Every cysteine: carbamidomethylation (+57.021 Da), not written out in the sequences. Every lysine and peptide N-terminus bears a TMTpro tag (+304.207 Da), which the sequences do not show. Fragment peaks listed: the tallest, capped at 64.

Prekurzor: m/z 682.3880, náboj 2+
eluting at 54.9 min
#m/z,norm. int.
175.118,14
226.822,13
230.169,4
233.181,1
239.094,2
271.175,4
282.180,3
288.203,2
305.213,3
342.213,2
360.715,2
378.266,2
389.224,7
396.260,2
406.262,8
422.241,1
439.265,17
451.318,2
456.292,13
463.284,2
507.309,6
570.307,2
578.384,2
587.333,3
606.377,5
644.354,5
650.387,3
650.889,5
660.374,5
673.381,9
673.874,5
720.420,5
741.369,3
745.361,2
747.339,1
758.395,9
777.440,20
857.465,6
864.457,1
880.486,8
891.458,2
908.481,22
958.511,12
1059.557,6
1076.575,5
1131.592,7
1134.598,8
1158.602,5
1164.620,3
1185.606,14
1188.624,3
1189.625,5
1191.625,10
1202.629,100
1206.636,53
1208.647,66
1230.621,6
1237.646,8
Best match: TTVNGMPALR 0.99
Modifications: only the fixed ones
Calculated monoisotopic mass: 1362.7614 Da
Error: +0.0 ppm
Bonds covered: 8 of 9
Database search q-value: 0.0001
Precursor neutral mass: 1362.761 Da
Residues the ladder does not order: P7-A8
Annotated peaks: 175.118 -> y_1 | 271.175 -> y_2-NH3 | 282.180 -> internal PAL | 288.203 -> y_2 | 305.213 -> cleaved tag | 342.213 -> y_3-NH3 | 378.266 -> a_1 | 406.262 -> b_1 | 439.265 -> y_4-NH3 | 456.292 -> y_4 | 507.309 -> b_2 | 570.307 -> y_5-NH3 | 578.384 -> a_3 | 587.333 -> y_5 | 606.377 -> b_3 | 644.354 -> y_6 | 673.381 -> precursor-H2O²⁺ | 673.874 -> precursor-NH3²⁺ | 720.420 -> b_4 | 741.369 -> y_7-NH3 | 758.395 -> y_7 | 777.440 -> b_5 | 857.465 -> y_8 | 880.486 -> a_6 | 891.458 -> b_6-NH3 | 908.481 -> b_6 | 958.511 -> y_9 | 1076.575 -> b_8

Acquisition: The peptides result from digestion with trypsin. Data acquired on Orbitrap Fusion Lumos.